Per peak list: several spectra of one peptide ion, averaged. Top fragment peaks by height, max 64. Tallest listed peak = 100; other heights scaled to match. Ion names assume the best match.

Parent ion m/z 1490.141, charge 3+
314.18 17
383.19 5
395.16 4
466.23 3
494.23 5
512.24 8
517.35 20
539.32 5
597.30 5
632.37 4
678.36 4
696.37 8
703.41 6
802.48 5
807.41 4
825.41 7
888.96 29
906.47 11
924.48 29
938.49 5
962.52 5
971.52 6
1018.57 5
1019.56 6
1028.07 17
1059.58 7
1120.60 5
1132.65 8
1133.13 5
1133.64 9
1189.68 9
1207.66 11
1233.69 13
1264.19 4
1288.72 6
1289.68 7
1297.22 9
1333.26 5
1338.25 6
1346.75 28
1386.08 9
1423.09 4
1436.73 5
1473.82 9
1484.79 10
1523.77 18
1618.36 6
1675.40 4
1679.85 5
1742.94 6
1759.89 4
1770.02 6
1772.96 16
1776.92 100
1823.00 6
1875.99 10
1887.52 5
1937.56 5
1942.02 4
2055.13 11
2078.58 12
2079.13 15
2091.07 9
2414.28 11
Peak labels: y4 (517.35), y5 +D (632.37), y6 +A (703.41), y7 +V (802.48), y9 +QE (1059.58), y12 +FTE (1436.73), y13 +S (1523.77), y15 +GV (1679.85), y16 +P (1776.92), y16++ (888.96), y17 +V (1875.99), y17++ (938.49), y19 +SQ (2091.07), y22 +PLL (2414.28), y22++ (1207.66), y23++ +L (1264.19), y31++ (1618.36), y34++ +PVI (1772.96), b3 +GKQ (314.18), b6 +PGE (597.30), b7 +V (696.37), b8 +E (825.41), b9 +V (924.48), b11 +PV (1120.60), b12 +I (1233.69), b15 +GGH (1484.79), b20 (1942.02), b20++ (971.52), b21 +L (2055.13), b21++ (1028.07), b23++ +PL (1133.13), b24++ +L (1189.68), b26++ +SQ (1297.22), b27++ +V (1346.75), y16-NH3 (1759.89), b7-H2O (678.36), b9-H2O (906.47), b20-H2O++ (962.52), b26-NH3++ (1288.72), b27-NH3++ (1338.25), int PGEV (383.19), int PGEVE (512.24), int PLLSQ (539.32), b23++ isotope (1133.64)
Call: GKQPGEVEVPVIGGHSGVTILPLLSQVPGVSFTEQEVADLTKR
P(correct): 99%
Calculated monoisotopic mass: 4467.4013 Da
Intensity explained: 80%
Backbone bonds with an ion: 22 of 42
From protein: Malate dehydrogenase (mdh, P61889)
Location: 163-205

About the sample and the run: Origin (species): Escherichia coli. Fragmented using HCD.